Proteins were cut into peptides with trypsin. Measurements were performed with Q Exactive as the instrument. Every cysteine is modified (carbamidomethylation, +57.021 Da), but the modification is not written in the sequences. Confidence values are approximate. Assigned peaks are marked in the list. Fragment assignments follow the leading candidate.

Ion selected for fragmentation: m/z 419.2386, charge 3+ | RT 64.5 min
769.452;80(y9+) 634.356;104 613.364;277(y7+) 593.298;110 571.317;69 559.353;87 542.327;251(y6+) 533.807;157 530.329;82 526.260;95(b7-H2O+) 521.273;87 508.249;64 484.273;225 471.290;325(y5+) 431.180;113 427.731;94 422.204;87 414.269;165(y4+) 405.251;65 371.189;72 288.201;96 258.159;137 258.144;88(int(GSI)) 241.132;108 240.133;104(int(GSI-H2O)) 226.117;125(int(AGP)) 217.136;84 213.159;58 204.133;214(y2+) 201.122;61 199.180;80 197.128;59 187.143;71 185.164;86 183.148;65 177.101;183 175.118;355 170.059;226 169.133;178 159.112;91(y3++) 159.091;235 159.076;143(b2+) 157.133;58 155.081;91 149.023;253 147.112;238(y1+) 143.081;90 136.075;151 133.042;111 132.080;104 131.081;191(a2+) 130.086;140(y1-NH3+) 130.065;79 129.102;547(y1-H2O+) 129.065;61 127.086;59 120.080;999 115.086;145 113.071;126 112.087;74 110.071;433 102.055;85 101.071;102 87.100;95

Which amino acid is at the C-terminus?
K (lysine).

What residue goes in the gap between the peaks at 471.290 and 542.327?
Between the peaks lies a gap of 71.037, matching alanine (A), for which the residue mass is 71.037.

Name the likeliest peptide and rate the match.
GTGSIAGVAAGPLGK (confidence 0.99)

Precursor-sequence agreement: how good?
Theory gives m/z 419.2383; the error is then +0.6 ppm.